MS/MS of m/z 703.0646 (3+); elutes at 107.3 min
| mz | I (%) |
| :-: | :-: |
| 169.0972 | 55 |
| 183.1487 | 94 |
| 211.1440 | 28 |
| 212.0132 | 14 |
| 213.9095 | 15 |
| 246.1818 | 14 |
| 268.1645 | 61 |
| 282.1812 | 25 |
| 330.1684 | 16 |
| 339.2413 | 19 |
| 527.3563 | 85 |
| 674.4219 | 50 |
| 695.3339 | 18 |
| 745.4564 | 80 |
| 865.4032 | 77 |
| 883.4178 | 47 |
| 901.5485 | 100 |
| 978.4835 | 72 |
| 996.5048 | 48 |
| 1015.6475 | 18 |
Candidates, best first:
* TLDVHESTLPLGVAFPAIVK, probability 90%
Modified residues: none; Chemical formula: C98H159N23O28; Monoisotopic mass: 2106.1725 Da; Precursor mass error: -0.2 ppm; Cleavages seen: 9 of 19; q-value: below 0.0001; Order not fixed by the main ion series: T1-D3, V4-E6, S7-T8, P10-L11, G12-V13, P16-I18, V19-K20
Identified fragments: internal PA (169.0972), internal LP-CO (183.1487), internal LP (211.1440), y2 (246.1818), internal PLG (268.1645), internal PAI (282.1812), b3 (330.1684), y5 (527.3563), y6 (674.4219), b6 (695.3339), y7 (745.4564), b8-H2O (865.4032), b8 (883.4178), y9 (901.5485), b9-H2O (978.4835), b9 (996.5048)

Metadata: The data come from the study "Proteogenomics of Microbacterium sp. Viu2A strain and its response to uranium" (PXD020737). The sample is from Microbacterium sp. Conditions of this sample: strain: Viu2A. Protein digestion was performed with trypsin. Acquisition instrument: Q Exactive HF.